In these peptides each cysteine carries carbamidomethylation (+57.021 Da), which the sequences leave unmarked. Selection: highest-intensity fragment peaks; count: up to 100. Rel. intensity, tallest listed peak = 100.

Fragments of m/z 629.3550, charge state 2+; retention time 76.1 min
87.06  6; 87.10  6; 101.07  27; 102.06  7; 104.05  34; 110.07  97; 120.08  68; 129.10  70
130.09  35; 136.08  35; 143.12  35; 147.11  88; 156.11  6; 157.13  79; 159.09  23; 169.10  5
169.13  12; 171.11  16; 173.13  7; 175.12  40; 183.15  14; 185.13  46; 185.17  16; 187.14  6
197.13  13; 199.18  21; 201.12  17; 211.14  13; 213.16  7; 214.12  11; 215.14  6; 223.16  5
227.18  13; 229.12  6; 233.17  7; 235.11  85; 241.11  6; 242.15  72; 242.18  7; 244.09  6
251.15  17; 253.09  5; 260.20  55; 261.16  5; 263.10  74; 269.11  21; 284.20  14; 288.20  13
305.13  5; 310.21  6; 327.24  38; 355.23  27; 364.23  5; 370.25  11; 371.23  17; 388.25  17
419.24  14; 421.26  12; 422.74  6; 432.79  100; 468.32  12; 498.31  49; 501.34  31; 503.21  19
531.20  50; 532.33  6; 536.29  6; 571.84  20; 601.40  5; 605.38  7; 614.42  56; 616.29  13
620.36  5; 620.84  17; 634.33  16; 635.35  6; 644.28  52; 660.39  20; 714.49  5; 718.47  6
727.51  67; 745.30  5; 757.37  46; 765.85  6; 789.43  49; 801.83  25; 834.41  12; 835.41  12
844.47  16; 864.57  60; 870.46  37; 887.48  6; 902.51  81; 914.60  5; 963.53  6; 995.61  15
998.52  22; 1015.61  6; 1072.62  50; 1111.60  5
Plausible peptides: {"DFMHLLLQLK": 0.75, "DFMHLLIQIK": 0.20}
I/L variants: identical fragment masses.
Observed mass: 1256.695 Da
Marked peaks, assuming the first:
* 147.11 = y1 +K
* 260.20 = y2 +L
* 388.25 = y3 +Q
* 501.34 = y4 +L
* 614.42 = y5 +L
* 727.51 = y6 +L
* 864.57 = y7 +H
* 432.79 = y7^2
* 995.61 = y8 +M
* 498.31 = y8^2
* 571.84 = y9^2 +F
* 263.10 = b2 +DF
* 531.20 = b4 +MH
* 644.28 = b5 +L
* 757.37 = b6 +L
* 870.46 = b7 +L
* 998.52 = b8 +Q
* 1111.60 = b9 +L
* 129.10 = y1-18
* 130.09 = y1-17
* 370.25 = y3-18
* 371.23 = y3-17
* 235.11 = a2
* 503.21 = a4
* 616.29 = a5
* 620.84 = parent-17^2
* 199.18 = LL-28 internal
* 223.16 = HL-28 internal
* 227.18 = LL internal
* 241.11 = MH-28 internal
* 242.15 = LQ internal
* 251.15 = HL internal
* 269.11 = MH internal
* 355.23 = LLQ internal
* 364.23 = HLL internal
* 468.32 = LLLQ internal
* 101.07 = immonium Q
* 104.05 = immonium M
* 110.07 = immonium H
* 120.08 = immonium F

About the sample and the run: The analysed material came from Psylliodes chrysocephalus. Recorded for this sample: material: whole body, adult females (pool of 4). The proteins had been digested by trypsin. These are HCD spectra acquired on Q Exactive.